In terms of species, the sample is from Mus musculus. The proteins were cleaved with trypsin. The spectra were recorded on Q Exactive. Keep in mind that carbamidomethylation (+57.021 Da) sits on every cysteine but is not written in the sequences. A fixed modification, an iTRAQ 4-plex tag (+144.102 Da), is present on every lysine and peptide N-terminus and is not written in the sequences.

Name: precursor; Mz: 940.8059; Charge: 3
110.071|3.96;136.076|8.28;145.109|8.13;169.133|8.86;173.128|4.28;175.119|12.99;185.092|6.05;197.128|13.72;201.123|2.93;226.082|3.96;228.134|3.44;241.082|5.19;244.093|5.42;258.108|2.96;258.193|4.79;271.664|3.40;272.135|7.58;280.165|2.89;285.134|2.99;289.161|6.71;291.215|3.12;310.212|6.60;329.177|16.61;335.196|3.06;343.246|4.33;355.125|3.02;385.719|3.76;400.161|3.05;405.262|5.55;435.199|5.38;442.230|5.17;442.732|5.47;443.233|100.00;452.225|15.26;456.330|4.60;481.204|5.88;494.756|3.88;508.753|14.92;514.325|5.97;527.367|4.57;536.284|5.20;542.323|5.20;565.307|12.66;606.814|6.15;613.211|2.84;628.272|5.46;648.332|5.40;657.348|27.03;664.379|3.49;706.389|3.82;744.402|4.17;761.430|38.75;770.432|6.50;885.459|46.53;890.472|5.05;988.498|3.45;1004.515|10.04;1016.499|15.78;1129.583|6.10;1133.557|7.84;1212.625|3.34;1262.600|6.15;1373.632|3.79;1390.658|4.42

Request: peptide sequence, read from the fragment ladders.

With a charge of 3+, the precursor at m/z 940.8059 amounts to 2819.396 Da as a neutral molecule.

y ions, from the C-terminus, starting at water plus a proton (19.018):
y1 175.119: +156.101 = R
y2 289.161: +114.042 = N
y3 452.225: +163.064 = Y
y4 565.307: +113.082 = L/I
y5 664.379: +99.072 = V
y6 761.430: +97.051 = P
y7 890.472: +129.042 = E
y8 1004.515: +114.043 = N
y9 1133.557: +129.042 = E
y10 1262.600: +129.043 = E
y11 1390.658: +128.058 = Q
Mass difference, last y ion to MH+: 1429.75 = residues not identified by this step

The b ladder begins at 1.007 (a proton) and is read from the N-terminus:
b1 258.193: +257.186 = L/I with the terminal +144.10
b2 405.262: +147.069 = F
b3 542.323: +137.061 = H
b4 657.348: +115.025 = D
b5 770.432: +113.084 = L/I
b6 885.459: +115.027 = D
b7 1016.499: +131.040 = M
b8 1129.583: +113.084 = L/I

Given the precursor mass, the b ion at 1129.583 and the y ion at 1390.658 break bonds that are 301.17 apart: residues not identified by this step

From these steps alone: LFHDLDML[301.17]QEENEPVLYNR. L = Leu or Ile.

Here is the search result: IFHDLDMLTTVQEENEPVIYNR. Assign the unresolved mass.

301.17 Da is TTV, whose residues add up to 301.164.
Total: 2819.392 Da calculated, 2819.396 Da from the precursor.

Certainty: very strong, 99%
Explained peaks: b6^2 at 443.233; b6 at 885.459; y6 at 761.430; b4 at 657.348; b4^2 at 329.177; b7 at 1016.499; y3 at 452.225; b7^2 at 508.753; int. PV at 197.128; y1 at 175.119; y4 at 565.307; y8 at 1004.515; int. PV-CO at 169.133; Imm-Y at 136.076; whole tag at 145.109; y9 at 1133.557; y2-NH3 at 272.135; y2 at 289.161; int. PVI at 310.212; b5 at 770.432; b9-H2O^2 at 606.814; y10 at 1262.600; b8 at 1129.583; a3 at 514.325; int. HDLD at 481.204; b2 at 405.262; int. EN at 244.093; y3-NH3 at 435.199; b3 at 542.323; y7 at 890.472; b1 at 258.193; y11 at 1390.658; int. TV-CO at 173.128; y6-NH3 at 744.402; int. EN-H2O at 226.082; Imm-H at 110.071; y11-NH3 at 1373.632; b5^2 at 385.719; y5 at 664.379; a7 at 988.498; int. VQ at 228.134; b3^2 at 271.664; b9-H2O at 1212.625; int. FHD at 400.161; int. FH at 285.134; int. QE at 258.108; int. TV at 201.123